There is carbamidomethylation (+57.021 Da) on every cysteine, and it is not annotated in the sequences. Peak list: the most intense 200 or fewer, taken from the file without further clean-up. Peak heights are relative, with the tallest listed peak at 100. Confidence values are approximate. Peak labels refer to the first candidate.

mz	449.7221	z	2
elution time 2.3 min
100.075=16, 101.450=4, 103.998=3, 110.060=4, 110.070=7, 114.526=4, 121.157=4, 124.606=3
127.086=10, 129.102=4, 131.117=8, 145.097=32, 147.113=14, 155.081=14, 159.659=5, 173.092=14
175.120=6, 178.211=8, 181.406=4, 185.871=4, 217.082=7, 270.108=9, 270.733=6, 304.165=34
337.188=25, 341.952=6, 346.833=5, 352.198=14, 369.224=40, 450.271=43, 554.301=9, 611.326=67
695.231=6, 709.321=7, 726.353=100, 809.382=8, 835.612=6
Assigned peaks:
  726.353 y7
  611.326 y6
  369.224 y3
  145.097 a2
  352.198 y3-NH3
  173.092 b2
  155.081 b2-H2O
  270.108 b3-H2O
  554.301 y5
  809.382 y8-H2O
  217.082 internal TD
  709.321 y7-NH3
  175.120 y1
Call: ATDGGQPPR, probability 0.99
Mods: none; Chemical formula: C36H59N13O14; Monoisotopic mass: 897.4304 Da; Matched intensity: 58%; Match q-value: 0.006; Order not shown by the fragments: A1-T2, G5-Q6

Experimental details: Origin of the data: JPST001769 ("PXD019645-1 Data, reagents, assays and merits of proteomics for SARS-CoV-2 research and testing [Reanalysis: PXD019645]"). Digestion protease: trypsin. Acquisition was done on Orbitrap Fusion Lumos.